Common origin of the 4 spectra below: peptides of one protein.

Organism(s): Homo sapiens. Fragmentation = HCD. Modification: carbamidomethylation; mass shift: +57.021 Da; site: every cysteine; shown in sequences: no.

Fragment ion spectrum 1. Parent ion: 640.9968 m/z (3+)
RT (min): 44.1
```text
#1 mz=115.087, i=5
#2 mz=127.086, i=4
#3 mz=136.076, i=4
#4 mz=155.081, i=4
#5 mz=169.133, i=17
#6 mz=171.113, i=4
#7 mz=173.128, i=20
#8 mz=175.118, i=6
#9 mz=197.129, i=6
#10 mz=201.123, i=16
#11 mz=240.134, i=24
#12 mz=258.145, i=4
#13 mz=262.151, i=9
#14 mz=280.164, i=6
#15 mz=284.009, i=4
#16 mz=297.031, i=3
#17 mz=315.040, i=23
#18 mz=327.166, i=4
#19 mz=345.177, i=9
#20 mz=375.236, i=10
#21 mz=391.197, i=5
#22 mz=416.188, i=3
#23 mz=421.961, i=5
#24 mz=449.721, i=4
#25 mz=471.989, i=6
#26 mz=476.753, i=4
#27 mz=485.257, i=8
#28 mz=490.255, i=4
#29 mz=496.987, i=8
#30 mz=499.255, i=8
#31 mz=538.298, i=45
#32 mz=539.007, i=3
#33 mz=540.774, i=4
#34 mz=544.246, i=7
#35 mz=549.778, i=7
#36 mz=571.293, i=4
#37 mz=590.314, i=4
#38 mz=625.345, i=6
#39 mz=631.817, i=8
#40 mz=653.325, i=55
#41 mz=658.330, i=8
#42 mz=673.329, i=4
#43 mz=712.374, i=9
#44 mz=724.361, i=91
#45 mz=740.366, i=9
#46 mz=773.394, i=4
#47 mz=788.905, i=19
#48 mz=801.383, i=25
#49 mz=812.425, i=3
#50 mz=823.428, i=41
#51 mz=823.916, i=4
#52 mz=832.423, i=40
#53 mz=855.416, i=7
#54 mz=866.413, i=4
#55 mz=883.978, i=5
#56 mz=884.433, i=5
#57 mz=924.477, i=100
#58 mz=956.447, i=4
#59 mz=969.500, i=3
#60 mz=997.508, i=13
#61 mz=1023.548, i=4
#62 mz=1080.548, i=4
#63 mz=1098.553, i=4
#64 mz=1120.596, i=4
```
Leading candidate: GSISGDRQPVTVADYISR (99%)
Interpreted peaks: y(1) (175.118), y(2) (262.151), y(3) (375.236), y(4) (538.298), y(5) (653.325), y(5)^2+ (327.166), y(6) (724.361), y(7) (823.428), y(8) (924.477), y(9) (1023.548), y(10) (1120.596), y(14)^2+ (788.905), y(15)^2+ (832.423), b(3) (258.145), b(4) (345.177), b(7) (673.329), b(8) (801.383), b(9)^2+ (449.721), b(10) (997.508), b(10)^2+ (499.255), b(11) (1098.553), b(11)^2+ (549.778), y(15)-NH3^2+ (823.916), b(3)-H2O (240.134), b(10)-H2O^2+ (490.255), b(11)-H2O (1080.548), b(11)-H2O^2+ (540.774), b(12)-H2O^2+ (590.314), a(8) (773.394), PV-CO internal (169.133), VA internal (171.113), SI-CO internal (173.128), PV internal (197.129), SI internal (201.123), SGDR internal (416.188), immonium Y (136.076)

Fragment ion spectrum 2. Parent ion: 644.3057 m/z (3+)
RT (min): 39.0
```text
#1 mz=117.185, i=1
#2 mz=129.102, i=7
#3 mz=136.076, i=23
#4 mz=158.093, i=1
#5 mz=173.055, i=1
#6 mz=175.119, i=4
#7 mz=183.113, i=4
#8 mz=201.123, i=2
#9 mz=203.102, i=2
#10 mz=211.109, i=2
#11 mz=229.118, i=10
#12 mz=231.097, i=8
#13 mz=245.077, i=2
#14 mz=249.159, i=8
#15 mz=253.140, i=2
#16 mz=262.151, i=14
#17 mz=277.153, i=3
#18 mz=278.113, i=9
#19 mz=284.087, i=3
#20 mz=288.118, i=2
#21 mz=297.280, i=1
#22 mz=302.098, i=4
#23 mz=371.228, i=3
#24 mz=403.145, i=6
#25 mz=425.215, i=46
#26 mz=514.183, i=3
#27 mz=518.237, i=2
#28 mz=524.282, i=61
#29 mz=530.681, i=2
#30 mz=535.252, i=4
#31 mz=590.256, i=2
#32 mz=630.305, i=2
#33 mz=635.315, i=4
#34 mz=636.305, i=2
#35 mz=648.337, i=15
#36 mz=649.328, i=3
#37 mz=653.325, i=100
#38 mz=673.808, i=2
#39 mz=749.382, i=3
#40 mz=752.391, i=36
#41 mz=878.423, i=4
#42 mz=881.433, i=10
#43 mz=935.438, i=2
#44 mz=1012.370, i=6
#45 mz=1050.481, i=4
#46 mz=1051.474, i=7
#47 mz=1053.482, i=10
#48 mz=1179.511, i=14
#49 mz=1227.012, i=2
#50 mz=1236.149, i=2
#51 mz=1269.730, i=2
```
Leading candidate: YNKEITEGDEVEVYSR (99%)
Interpreted peaks: y(1) (175.119), y(2) (262.151), y(3) (425.215), y(4) (524.282), y(5) (653.325), y(6) (752.391), y(7) (881.433), y(9) (1053.482), b(2) (278.113), b(4) (535.252), b(5) (648.337), b(6) (749.382), b(7) (878.423), b(8) (935.438), b(9) (1050.481), b(10) (1179.511), b(10)^2+ (590.256), y(1)-NH3 (158.093), y(5)-H2O (635.315), y(5)-NH3 (636.305), y(9)-H2O^2+ (518.237), GD internal (173.055), EV-CO internal (201.123), TE-CO internal (203.102), EV-H2O internal (211.109), EV internal (229.118), TE internal (231.097), DE internal (245.077), EGD-H2O internal (284.087), TEG internal (288.118), EGD internal (302.098), KEI internal (371.228), TEGD internal (403.145), immonium Y (136.076)

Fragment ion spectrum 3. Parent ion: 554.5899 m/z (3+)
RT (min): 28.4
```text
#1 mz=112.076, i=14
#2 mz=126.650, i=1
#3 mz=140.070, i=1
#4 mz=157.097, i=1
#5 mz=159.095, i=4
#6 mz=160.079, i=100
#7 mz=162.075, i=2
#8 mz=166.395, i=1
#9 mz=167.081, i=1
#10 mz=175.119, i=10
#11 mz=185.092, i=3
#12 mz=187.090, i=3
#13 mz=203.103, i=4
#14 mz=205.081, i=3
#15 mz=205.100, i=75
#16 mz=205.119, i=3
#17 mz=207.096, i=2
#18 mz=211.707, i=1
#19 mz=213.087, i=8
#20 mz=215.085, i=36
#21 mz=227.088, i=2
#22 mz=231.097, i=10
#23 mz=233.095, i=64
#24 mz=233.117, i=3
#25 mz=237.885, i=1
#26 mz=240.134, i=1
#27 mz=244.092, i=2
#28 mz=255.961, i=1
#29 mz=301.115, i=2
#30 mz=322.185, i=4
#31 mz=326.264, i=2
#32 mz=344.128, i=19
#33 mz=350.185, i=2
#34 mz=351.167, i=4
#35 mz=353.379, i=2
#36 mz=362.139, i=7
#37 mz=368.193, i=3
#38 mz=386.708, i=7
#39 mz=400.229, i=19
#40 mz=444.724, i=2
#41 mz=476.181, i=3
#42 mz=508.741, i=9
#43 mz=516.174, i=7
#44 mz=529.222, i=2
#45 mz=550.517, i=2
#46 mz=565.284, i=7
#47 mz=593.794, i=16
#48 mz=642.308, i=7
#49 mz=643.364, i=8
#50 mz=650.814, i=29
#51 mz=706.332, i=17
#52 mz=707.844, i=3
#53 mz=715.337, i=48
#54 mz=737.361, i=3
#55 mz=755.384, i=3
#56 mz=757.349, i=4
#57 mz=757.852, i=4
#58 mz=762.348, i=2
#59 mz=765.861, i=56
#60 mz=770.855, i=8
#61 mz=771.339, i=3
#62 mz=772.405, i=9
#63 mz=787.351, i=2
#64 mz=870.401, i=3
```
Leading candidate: MTENGLEDESRPQR (99%)
Interpreted peaks: y(1) (175.119), y(3) (400.229), y(5) (643.364), y(5)^2+ (322.185), y(6) (772.405), y(6)^2+ (386.708), y(8)^2+ (508.741), y(9)^2+ (565.284), y(10)^2+ (593.794), y(11)^2+ (650.814), y(12)^2+ (715.337), y(13)^2+ (765.861), b(2) (233.095), b(3) (362.139), b(4) (476.181), y(6)-NH3 (755.384), y(7)-NH3 (870.401), y(11)-NH3^2+ (642.308), y(12)-H2O^2+ (706.332), y(13)-NH3^2+ (757.349), b(2)-H2O (215.085), b(3)-H2O (344.128), b(5)-NH3 (516.174), a(2) (205.100), TE-CO internal (203.103), TE-H2O internal (213.087), TE internal (231.097), EN internal (244.092), ENG internal (301.115), y(13)-NH3^2+ 13C (757.852)

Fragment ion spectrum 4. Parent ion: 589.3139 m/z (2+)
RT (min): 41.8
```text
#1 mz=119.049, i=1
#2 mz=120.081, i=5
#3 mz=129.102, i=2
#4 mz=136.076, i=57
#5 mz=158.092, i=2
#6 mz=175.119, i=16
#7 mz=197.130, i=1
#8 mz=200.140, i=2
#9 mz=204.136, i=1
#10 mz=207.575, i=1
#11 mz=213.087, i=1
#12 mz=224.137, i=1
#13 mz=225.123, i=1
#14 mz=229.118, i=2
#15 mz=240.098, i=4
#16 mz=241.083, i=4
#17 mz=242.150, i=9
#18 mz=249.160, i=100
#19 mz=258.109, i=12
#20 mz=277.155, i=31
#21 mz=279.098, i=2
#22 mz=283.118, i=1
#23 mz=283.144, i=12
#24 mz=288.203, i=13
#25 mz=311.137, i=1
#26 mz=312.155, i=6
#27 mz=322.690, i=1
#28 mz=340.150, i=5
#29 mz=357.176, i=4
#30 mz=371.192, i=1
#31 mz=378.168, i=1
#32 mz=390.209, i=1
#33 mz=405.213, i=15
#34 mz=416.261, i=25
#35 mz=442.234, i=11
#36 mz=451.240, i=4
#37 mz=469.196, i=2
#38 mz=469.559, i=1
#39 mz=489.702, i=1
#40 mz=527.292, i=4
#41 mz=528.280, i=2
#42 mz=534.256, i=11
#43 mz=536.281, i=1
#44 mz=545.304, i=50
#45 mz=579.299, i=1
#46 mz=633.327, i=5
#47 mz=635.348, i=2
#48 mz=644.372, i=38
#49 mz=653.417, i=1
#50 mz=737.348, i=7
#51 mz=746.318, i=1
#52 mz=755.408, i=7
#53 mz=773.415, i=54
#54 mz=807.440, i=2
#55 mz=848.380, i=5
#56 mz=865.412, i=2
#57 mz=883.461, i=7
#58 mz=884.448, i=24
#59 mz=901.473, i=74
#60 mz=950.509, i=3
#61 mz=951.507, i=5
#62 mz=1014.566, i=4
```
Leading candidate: YLQEVEQLR (99%)
Interpreted peaks: y(1) (175.119), y(2) (288.203), y(3) (416.261), y(4) (545.304), y(5) (644.372), y(5)^2+ (322.690), y(6) (773.415), y(7) (901.473), y(7)^2+ (451.240), y(8) (1014.566), b(2) (277.155), b(3) (405.213), b(4) (534.256), b(5) (633.327), y(1)-NH3 (158.092), y(4)-H2O (527.292), y(4)-NH3 (528.280), y(6)-H2O (755.408), y(7)-H2O (883.461), y(7)-NH3 (884.448), y(7)-H2O^2+ (442.234), a(2) (249.160), EV internal (229.118), QE-H2O internal (240.098), LQ internal (242.150), QE internal (258.109), QEV internal (357.176), LQE internal (371.192), immonium Y (136.076)

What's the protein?
RNA-binding protein FXR2 (FXR2, P51116).

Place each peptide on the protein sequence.
YNKEITEGDEVEVYSR (65-80), YLQEVEQLR (367-375), MTENGLEDESRPQR (571-584), GSISGDRQPVTVADYISR (600-617).

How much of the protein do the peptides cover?
A total of 57 of 673 residues (8%).